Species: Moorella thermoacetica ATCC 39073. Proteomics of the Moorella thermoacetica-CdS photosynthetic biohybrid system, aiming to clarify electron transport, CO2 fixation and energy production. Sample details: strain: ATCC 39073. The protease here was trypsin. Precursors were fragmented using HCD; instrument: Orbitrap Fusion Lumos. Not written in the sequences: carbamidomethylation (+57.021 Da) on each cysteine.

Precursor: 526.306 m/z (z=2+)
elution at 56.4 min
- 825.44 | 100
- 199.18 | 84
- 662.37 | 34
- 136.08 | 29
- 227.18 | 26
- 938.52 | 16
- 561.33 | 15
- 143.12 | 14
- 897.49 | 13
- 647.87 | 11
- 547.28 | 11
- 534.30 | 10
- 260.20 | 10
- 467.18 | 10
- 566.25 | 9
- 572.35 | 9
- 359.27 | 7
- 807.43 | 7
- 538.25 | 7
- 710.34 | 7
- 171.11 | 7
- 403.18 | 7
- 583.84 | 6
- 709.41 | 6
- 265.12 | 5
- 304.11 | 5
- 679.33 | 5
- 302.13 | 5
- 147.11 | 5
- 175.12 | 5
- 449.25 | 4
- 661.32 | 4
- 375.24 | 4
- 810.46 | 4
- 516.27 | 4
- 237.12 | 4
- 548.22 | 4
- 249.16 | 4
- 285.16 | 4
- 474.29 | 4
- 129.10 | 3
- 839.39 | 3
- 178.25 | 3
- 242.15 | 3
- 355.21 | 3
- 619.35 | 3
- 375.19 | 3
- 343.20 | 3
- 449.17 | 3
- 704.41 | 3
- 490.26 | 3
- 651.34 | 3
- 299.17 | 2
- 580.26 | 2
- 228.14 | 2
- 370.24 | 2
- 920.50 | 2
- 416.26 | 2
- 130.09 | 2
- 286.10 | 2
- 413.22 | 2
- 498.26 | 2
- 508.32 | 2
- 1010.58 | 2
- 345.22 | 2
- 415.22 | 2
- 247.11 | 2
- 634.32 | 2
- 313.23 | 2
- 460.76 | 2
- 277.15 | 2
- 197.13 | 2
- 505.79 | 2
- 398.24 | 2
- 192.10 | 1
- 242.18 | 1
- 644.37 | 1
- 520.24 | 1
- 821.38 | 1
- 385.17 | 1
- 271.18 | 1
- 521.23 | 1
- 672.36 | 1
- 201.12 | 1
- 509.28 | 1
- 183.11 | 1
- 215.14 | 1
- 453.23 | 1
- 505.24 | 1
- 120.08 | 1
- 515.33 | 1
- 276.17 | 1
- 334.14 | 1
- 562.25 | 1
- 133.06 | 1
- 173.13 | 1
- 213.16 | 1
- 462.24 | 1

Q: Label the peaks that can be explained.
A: 147.11 -> y1 | 260.20 -> y2 | 359.27 -> y3 | 474.29 -> y4 | 561.33 -> y5 | 662.37 -> y6 | 825.44 -> y7 | 413.22 -> y7++ | 938.52 -> y8 | 227.18 -> b2 | 129.10 -> y1-H2O | 130.09 -> y1-NH3 | 242.18 -> y2-H2O | 644.37 -> y6-H2O | 807.43 -> y7-H2O | 460.76 -> y8-H2O++ | 199.18 -> a2 | 213.16 -> int. VL | 237.12 -> int. YT-CO | 247.11 -> int. YT-H2O | 249.16 -> int. LY-CO | 265.12 -> int. YT | 277.15 -> int. LY | 286.10 -> int. TSD-H2O | 302.13 -> int. SDV | 304.11 -> int. TSD | 403.18 -> int. TSDV | 415.22 -> int. SDVL | 467.18 -> int. YTSD | 136.08 -> immonium Y

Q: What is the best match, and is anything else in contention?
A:
- LLYTSDVLK - 0.99
Probable co-eluting peptide: GIIGAVGISTHGVAAVR/3 at m/z 526.64, with 171.11 -> b2 | 175.12 -> y1 | 416.26 -> y4 | 515.33 -> y5 | 572.35 -> y6 | 709.41 -> y7 | 810.46 -> y8 | 897.49 -> y9 | 1010.58 -> y10